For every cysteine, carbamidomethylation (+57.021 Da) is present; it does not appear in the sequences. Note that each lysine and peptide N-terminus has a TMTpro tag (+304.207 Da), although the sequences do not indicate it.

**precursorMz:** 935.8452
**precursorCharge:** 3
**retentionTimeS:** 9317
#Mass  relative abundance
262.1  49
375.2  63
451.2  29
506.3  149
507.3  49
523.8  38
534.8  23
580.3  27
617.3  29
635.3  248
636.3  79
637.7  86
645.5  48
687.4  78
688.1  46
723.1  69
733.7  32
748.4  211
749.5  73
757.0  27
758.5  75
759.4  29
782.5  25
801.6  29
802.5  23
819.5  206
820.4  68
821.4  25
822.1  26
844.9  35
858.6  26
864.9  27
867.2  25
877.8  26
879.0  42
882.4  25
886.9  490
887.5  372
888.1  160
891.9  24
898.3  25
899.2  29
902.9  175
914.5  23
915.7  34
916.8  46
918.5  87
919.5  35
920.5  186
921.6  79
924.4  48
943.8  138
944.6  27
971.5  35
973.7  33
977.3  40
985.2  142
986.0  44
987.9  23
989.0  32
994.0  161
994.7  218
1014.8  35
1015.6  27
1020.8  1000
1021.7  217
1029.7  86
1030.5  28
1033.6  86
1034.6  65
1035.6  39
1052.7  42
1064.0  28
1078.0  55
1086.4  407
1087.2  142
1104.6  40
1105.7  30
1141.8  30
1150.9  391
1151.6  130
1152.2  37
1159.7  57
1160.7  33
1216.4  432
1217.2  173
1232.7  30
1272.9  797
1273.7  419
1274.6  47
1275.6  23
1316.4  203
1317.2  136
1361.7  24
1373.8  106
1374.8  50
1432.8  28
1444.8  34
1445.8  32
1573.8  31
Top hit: LQVIQCIDVAEQALTALEMLSR
Match confidence: almost certain, 99%
Elemental formula: C115[13C]7H210N30[15N]2O38S2
Theoretical neutral mass: 2804.5101 Da
Precursor mass error: +1.3 ppm
Explained intensity: 62%
Backbone bonds with an ion: 16 of 21
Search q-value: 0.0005
Protein: E3 ubiquitin-protein ligase TRIP12 (TRIP12, Q14669)
Precursor neutral mass: 2804.514 Da
Peak labels: 262.1 -> y2 | 375.2 -> y3 | 506.3 -> y4 | 635.3 -> y5 | 748.4 -> y6 | 819.5 -> y7 | 920.5 -> y8 | 1033.6 -> y9 | 1104.6 -> y10 | 1232.7 -> y11 | 1361.7 -> y12 | 1432.8 -> y13 | 645.5 -> b3 | 758.5 -> b4 | 1159.7 -> b7 | 1373.8 -> b9 | 1444.8 -> b10 | 1573.8 -> b11 | 886.9 -> b13++ | 943.8 -> b14++ | 994.0 -> b15++ | 1029.7 -> b16++ | 1086.4 -> b17++ | 1150.9 -> b18++ | 1216.4 -> b19++ | 1272.9 -> b20++ | 1316.4 -> b21++ | 985.2 -> b15-H2O++ | 1020.8 -> b16-H2O++ | 507.3 -> y4 13C | 636.3 -> y5 13C | 749.5 -> y6 13C | 759.4 -> b4 13C | 820.4 -> y7 13C | 921.6 -> y8 13C | 1034.6 -> y9 13C | 1105.7 -> y10 13C | 1160.7 -> b7 13C | 1374.8 -> b9 13C | 1445.8 -> b10 13C

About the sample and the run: organism=Homo sapiens. Biotin labeling (500 µM, 1 h), streptavidin pulldown, on-bead trypsin digestion, TMT10plex labeling, high-pH reversed-phase fractionation into 8 fractions; nano-LC C18 on Orbitrap Fusion with multinotch SPS-MS3; Proteome Discoverer 2.4. Proteins were cut into peptides with trypsin. The instrument was Orbitrap Fusion, and the fragmentation method was CID. Fragment m/z values are accurate only to about 0.5.